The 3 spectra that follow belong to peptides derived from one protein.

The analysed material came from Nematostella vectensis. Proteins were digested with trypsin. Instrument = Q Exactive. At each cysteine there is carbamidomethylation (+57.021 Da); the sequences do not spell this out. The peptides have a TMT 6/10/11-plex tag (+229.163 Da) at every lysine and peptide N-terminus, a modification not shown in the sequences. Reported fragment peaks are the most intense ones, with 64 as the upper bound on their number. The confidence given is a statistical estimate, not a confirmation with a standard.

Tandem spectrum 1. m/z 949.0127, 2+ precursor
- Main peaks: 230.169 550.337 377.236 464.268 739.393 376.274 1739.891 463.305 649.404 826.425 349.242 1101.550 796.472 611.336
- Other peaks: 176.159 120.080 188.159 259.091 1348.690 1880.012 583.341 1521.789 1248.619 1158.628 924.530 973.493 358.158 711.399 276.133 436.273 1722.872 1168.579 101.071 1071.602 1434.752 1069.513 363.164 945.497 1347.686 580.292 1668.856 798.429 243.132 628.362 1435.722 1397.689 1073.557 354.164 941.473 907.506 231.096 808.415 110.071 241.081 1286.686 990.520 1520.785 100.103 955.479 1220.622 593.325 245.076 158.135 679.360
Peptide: FSFQSFQFVSSK
Chance of being right: 99%
Alternatives: -
Fragment matches: 230.169 = whole tag | 550.337 = y3 | 377.236 = b1 | 464.268 = b2 | 739.393 = b4 | 376.274 = y1 | 463.305 = y2 | 649.404 = y4 | 826.425 = b5 | 349.242 = a1 | 1101.550 = b7 | 796.472 = y5 | 611.336 = b3 | 120.080 = Imm-F | 583.341 = a3 | 1248.619 = b8 | 1158.628 = y8 | 924.530 = y6 | 973.493 = b6 | 711.399 = a4 | 276.133 = FQ internal | 436.273 = a2 | 101.071 = Imm-Q | 1071.602 = y7 | 363.164 = SFQ internal | 945.497 = a6 | 1347.686 = b9 | 798.429 = a5 | 1073.557 = a7 | 907.506 = y6-NH3 | 808.415 = b5-H2O | 1286.686 = y9 | 1520.785 = y11 | 955.479 = b6-H2O | 1220.622 = a8 | 593.325 = b3-H2O

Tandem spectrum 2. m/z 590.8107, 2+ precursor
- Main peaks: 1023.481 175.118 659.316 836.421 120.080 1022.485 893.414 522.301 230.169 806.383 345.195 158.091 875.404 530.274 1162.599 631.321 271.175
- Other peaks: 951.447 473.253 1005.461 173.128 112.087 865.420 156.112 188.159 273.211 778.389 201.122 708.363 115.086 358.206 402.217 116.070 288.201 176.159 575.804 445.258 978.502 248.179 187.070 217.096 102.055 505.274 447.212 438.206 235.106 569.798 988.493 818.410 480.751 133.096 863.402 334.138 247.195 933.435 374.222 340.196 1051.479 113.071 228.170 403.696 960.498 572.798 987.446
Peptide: DGAGEFSLR
Chance of being right: 99%
Alternatives: -
Fragment matches: 175.118 = y1 | 659.316 = b5 | 836.421 = y8 | 120.080 = Imm-F | 893.414 = b7 | 522.301 = y4 | 230.169 = whole tag | 806.383 = b6 | 345.195 = b1 | 158.091 = y1-NH3 | 875.404 = b7-H2O | 530.274 = b4 | 631.321 = a5 | 271.175 = y2-NH3 | 473.253 = b3 | 173.128 = SL-CO internal | 112.087 = Imm-R-NH3 | 865.420 = a7 | 778.389 = a6 | 201.122 = SL internal | 708.363 = y6 | 358.206 = y3-NH3 | 402.217 = b2 | 288.201 = y2 | 445.258 = a3 | 187.070 = GE internal | 217.096 = FS-H2O internal | 102.055 = Imm-E | 505.274 = y4-NH3 | 235.106 = FS internal | 988.493 = b8-H2O | 818.410 = y8-H2O | 334.138 = GEF internal | 374.222 = a2

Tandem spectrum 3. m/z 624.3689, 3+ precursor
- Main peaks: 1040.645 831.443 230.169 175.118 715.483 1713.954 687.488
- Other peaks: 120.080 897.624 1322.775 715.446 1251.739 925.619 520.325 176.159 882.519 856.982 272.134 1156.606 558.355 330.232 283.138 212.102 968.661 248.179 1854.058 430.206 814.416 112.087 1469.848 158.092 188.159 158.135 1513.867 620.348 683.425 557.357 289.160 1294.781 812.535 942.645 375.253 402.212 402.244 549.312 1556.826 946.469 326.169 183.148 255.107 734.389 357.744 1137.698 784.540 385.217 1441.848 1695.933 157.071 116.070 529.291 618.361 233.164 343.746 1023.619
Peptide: QKPIDPNAFINR
Chance of being right: 99%
Alternatives: -
Fragment matches: 1040.645 = b5 | 831.443 = y7 | 230.169 = whole tag | 175.118 = y1 | 715.483 = b2 | 687.488 = a2 | 120.080 = Imm-F | 897.624 = a4 | 1322.775 = b8 | 1251.739 = b7 | 925.619 = b4 | 272.134 = y2-NH3 | 1156.606 = y10 | 330.232 = a1 | 283.138 = PNA internal | 212.102 = PN internal | 430.206 = PNAF internal | 814.416 = y7-NH3 | 112.087 = Imm-R-NH3 | 1469.848 = b9 | 158.092 = y1-NH3 | 1513.867 = y11 | 620.348 = y5 | 683.425 = KPID internal | 289.160 = y2 | 1294.781 = a8 | 812.535 = b3 | 402.244 = y3 | 549.312 = y4 | 946.469 = y8 | 326.169 = PID internal | 734.389 = y6 | 1137.698 = b6 | 784.540 = a3 | 385.217 = y3-NH3 | 1441.848 = a9 | 618.361 = precursor-H2O³⁺ | 1023.619 = b5-NH3

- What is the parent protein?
  ZP domain-containing protein (NEMVEDRAFT_v1g211658, A7SFX2).

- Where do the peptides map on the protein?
  QKPIDPNAFINR (64-75), DGAGEFSLR (111-119), FSFQSFQFVSSK (207-218).

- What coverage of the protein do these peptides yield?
  33 of 434 residues; coverage 8%.